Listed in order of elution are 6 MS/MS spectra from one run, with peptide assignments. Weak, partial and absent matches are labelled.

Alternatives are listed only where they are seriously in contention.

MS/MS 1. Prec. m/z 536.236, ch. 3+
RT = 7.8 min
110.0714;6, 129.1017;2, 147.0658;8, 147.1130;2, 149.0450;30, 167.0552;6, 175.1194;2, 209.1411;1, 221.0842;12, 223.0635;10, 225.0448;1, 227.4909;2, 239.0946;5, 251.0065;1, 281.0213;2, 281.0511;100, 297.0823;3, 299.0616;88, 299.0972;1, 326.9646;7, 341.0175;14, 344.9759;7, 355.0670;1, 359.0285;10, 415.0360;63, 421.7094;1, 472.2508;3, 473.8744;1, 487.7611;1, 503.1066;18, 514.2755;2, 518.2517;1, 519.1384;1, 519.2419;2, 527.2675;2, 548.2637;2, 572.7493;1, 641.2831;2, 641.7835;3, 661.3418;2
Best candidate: STHHGC[Carbamidomethyl]EHIC[Carbamidomethyl]VNR
ID confidence: 90%
Modified residues: carbamidomethylation on C6 and carbamidomethylation on C10
Interpreted peaks:
110.0714: immonium H
175.1194: y1
548.2637: y4
572.7493: y9++
641.2831: y10++
641.7835: y10++ iso1
661.3418: y5

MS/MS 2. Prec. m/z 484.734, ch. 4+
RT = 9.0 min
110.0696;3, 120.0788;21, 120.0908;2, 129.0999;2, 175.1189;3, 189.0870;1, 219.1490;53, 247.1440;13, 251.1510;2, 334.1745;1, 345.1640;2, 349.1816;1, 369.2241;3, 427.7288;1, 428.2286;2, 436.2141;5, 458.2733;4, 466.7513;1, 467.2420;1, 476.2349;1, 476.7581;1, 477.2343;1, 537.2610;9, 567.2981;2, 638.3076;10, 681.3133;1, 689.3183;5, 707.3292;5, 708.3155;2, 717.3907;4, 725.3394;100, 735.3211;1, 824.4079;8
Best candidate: KVQAEDEADGPQTPHASR
ID confidence: 60%
Interpreted peaks:
110.0696: immonium H
175.1189: y1
436.2141: b8++
567.2981: y5
725.3394: b14-NH3++

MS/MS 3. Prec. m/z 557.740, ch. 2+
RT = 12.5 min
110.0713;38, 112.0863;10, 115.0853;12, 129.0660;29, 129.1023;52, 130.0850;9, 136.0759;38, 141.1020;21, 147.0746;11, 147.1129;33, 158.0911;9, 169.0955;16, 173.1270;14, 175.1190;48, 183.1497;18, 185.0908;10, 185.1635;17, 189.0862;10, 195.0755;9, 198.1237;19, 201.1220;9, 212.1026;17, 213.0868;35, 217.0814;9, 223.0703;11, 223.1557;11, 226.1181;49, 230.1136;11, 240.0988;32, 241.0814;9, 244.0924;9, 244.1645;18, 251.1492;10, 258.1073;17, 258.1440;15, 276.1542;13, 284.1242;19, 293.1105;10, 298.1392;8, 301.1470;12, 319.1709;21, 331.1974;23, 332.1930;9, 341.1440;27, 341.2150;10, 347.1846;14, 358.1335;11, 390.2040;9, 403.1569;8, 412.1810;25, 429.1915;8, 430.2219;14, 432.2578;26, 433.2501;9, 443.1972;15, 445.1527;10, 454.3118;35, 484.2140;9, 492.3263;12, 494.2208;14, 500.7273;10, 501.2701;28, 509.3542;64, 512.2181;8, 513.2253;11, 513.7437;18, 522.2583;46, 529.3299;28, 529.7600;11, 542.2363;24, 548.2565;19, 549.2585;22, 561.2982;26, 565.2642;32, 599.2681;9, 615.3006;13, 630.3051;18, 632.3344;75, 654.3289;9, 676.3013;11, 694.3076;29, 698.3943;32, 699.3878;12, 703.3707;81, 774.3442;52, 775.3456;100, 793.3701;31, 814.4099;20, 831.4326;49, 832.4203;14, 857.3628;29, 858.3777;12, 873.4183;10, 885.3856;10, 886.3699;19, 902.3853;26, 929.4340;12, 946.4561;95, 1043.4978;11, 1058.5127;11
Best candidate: EQYEAM[Oxidation]AEK
ID confidence: 90%
Modified residues: oxidation on M6
Interpreted peaks:
129.1023: y1-H2O
130.0850: y1-NH3
136.0759: immonium Y
147.1129: y1
230.1136: a2
240.0988: b2-H2O
241.0814: b2-NH3
258.1073: b2
258.1440: y2-H2O
276.1542: y2
403.1569: b3-H2O
429.1915: y7++
484.2140: y8-H2O++
494.2208: y4
565.2642: y5
630.3051: y6-CH4SO
676.3013: y6-H2O
694.3076: y6
793.3701: y7-CH4SO
857.3628: y7

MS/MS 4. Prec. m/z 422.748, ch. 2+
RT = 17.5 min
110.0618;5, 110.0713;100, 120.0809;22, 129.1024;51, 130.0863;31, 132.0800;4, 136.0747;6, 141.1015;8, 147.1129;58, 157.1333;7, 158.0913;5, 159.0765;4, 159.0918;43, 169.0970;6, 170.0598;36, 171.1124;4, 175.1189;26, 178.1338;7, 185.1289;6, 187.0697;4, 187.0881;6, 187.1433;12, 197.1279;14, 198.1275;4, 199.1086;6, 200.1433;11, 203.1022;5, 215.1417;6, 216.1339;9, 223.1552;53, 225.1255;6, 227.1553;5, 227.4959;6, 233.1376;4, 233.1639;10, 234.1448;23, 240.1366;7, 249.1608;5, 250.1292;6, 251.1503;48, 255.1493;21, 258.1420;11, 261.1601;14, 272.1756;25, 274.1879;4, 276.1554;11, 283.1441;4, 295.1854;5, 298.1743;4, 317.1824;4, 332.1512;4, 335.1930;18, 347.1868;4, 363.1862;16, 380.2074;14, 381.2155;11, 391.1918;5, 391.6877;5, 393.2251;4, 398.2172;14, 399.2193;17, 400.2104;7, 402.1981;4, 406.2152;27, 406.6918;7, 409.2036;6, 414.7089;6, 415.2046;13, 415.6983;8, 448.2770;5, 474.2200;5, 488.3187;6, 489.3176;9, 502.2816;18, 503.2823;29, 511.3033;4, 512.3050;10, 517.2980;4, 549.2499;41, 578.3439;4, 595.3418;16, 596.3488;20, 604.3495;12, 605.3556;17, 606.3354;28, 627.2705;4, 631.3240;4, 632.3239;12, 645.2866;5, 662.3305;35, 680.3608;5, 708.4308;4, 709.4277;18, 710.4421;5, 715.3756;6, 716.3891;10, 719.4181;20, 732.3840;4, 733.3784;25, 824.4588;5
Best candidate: KQQIAEK
ID confidence: 60%
Interpreted peaks:
129.1024: y1-H2O
130.0863: y1-NH3
147.1129: y1
240.1366: b2-NH3
258.1420: y2-H2O
276.1554: y2
347.1868: y3
680.3608: b6-H2O
716.3891: y6

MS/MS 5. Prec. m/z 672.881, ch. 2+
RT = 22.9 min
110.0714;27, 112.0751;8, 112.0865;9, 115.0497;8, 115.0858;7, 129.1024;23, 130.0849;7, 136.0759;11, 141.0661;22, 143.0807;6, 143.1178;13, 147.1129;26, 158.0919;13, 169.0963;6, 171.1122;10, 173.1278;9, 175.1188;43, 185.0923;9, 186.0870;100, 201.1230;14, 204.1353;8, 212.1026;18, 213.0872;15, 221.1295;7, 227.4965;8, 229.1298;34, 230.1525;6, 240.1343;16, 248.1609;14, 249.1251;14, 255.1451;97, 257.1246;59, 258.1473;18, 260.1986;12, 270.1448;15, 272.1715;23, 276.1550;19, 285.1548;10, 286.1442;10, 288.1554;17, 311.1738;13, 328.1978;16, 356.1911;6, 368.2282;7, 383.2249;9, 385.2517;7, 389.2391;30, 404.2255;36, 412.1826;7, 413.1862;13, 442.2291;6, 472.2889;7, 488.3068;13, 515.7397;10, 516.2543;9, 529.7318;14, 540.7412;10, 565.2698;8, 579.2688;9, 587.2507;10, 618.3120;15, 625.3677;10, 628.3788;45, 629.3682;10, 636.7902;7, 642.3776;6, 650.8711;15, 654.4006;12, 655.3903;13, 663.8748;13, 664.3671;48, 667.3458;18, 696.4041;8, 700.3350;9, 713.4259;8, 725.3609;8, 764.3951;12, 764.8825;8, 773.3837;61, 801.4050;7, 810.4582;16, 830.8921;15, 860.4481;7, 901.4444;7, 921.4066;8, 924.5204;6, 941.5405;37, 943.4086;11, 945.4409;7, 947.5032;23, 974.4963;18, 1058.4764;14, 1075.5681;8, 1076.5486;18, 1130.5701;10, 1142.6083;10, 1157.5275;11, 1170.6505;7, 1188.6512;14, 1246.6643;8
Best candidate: RLTTLQLDTQR
ID confidence: 99%
Modified residues: none
Interpreted peaks:
112.0865: immonium R-NH3
158.0919: y1-NH3
175.1188: y1
404.2255: y3
472.2889: b4
663.8748: parent-H2O++
664.3671: parent-NH3++
696.4041: b6-NH3
713.4259: b6
924.5204: b8-NH3
941.5405: b8
1075.5681: y9
1170.6505: b10
1188.6512: y10
Likely co-fragmented peptide: GGAAVDPDSGLEHNAHVLEK, 3+, precursor 672.66. Ions: b2 115.0497, y1 147.1129, b3 186.0870, b4 257.1246, y2 276.1550, b5 356.1911, y3 389.2391, y4 488.3068, y5 625.3677, y8 947.5032, y9 1076.5486

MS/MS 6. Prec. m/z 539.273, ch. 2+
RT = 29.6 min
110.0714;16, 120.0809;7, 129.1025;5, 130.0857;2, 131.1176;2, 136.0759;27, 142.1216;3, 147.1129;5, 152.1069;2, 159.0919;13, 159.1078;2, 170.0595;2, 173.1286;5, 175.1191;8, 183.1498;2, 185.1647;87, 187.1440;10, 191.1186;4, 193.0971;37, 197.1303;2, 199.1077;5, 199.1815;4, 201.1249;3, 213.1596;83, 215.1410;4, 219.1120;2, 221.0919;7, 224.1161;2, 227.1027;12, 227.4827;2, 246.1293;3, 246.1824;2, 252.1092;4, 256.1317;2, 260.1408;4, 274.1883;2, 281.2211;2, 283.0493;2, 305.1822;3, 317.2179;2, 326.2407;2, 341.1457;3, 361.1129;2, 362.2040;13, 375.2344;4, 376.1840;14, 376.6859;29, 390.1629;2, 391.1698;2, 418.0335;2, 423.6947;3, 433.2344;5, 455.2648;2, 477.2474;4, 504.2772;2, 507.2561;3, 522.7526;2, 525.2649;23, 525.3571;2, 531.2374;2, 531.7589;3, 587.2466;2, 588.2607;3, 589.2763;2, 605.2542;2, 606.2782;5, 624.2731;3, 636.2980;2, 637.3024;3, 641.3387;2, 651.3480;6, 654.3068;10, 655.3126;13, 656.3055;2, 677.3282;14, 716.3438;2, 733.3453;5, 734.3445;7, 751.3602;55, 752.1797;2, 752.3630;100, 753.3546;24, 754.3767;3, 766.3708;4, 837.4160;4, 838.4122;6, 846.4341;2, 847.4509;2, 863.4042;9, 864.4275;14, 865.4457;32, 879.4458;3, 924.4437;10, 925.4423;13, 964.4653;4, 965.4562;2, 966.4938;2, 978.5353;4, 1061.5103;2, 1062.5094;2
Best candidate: LTWAEC[Carbamidomethyl]AVK
ID confidence: 90%
Modified residues: carbamidomethylation on C6
Interpreted peaks:
129.1025: y1-H2O
130.0857: y1-NH3
147.1129: y1
159.0919: immonium W
187.1440: a2
197.1303: b2-H2O
215.1410: b2
246.1824: y2
317.2179: y3
423.6947: y7-NH3++
477.2474: y4
589.2763: y5-NH3
677.3282: y6
863.4042: y7
964.4653: y8
Likely co-fragmented peptide: GYAFNHSADFETVR, 3+, precursor 538.58. Ions: y1 175.1191, b2 221.0919, y2 274.1883, y3 375.2344, y4 504.2772, y5 651.3480, y6 766.3708, y7 837.4160, y8 924.4437

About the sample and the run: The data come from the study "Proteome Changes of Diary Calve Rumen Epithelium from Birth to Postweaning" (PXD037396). Species: Bos taurus. The study follows how the rumen epithelium of dairy calves changes in protein make-up from birth to after weaning. Male Holstein calves were sampled at day 0, 30, 60 and 90 of age, five per age. Their rumen epithelium was profiled by label-free shotgun proteomics. The sample: strain: Holstein; material: rumen epithelium. The digestion used trypsin. Spectra were acquired by HCD fragmentation; the instrument was Q Exactive HF.